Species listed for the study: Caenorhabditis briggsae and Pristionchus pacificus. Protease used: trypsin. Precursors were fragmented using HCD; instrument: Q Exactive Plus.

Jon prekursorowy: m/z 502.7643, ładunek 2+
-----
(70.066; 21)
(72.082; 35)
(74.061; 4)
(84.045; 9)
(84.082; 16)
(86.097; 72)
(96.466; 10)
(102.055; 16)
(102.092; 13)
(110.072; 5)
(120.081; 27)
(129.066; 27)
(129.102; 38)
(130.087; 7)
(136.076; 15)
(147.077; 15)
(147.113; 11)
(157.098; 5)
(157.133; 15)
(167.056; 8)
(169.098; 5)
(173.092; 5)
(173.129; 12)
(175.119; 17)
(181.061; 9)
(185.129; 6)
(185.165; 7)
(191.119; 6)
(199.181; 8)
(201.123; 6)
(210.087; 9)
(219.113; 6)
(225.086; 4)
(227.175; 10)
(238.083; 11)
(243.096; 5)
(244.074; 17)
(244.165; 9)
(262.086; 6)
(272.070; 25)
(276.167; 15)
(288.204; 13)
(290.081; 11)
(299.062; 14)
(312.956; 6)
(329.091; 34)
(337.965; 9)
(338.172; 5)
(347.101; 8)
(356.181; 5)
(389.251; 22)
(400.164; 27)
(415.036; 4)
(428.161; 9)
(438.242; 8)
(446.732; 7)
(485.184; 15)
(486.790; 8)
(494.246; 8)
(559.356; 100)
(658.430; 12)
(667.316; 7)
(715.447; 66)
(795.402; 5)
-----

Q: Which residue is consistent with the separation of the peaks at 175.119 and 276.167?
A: Gap of 101.048 observed, consistent with residue mass 101.048 for threonine (T).

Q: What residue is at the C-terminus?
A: R (arginine).

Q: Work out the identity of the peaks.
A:
- 175.119: y1
- 276.167: y2
- 389.251: y3
- 559.356: y5
- 658.430: y6
- 715.447: y7
- 438.242: y8(2+)
- 290.081: b2
- 347.101: b3
- 272.070: b2-H2O
- 329.091: b3-H2O
- 428.161: b4-H2O
- 485.184: b5-H2O
- 102.055: a1
- 262.086: a2
- 494.246: precursor-NH3(2+)
- 129.102: int. GV-CO
- 157.098: int. GV
- 199.181: int. LL-CO
- 227.175: int. LL
- 72.082: immonium V
- 74.061: immonium T
- 84.045: immonium E-H2O
- 86.097: immonium L/I

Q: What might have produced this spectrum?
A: EC(+57.02)GVGLLTR, 0.99

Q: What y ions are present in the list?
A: y1, y2, y3, y5, y6, y7 and y8.